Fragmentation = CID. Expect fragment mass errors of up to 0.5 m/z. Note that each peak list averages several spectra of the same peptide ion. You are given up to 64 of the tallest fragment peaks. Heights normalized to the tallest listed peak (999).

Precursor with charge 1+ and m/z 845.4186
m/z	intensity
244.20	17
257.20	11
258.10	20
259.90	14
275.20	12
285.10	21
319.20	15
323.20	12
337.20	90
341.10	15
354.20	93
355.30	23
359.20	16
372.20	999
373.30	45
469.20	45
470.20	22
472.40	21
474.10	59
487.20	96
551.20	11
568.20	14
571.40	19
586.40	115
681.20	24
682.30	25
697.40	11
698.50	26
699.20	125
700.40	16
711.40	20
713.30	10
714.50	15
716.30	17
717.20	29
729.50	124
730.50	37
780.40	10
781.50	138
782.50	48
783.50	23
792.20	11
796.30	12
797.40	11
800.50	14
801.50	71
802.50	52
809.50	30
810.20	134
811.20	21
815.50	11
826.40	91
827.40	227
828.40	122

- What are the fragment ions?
    372.20 y3
  827.40 prec-H2O
  699.20 b6
  586.40 y5
  487.20 y4
  354.20 y3-H2O
  373.30 y3 M+1
  355.30 y3-H2O M+1

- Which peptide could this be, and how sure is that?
  * MQVDPQK | very high, 99%

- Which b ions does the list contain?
  b6.

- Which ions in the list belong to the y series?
  y3, y4 and y5.